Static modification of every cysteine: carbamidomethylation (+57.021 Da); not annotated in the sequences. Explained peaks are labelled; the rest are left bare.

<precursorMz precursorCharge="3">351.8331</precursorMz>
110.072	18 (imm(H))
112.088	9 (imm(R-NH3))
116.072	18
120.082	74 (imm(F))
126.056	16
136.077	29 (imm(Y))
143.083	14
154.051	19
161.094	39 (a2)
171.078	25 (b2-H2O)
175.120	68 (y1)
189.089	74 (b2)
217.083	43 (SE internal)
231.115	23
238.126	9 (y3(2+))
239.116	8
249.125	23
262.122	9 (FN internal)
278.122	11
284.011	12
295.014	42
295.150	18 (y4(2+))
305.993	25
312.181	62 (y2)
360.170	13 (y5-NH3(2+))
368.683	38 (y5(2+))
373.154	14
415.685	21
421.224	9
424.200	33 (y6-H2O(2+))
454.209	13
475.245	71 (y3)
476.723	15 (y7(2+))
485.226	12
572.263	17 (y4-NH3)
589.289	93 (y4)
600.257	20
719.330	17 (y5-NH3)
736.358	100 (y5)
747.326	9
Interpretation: TSEFNYHR
How sure: 99%
Molecular formula: C46H64N14O15; Theoretical neutral mass: 1052.4676 Da; Matched intensity: 74%; Bond coverage: 7 of 7; Species: Homo sapiens; Precursor neutral mass: 1052.477 Da; Order not shown by the fragments: none

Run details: The sample under study is from Homo sapiens. Fragmentation technique: HCD.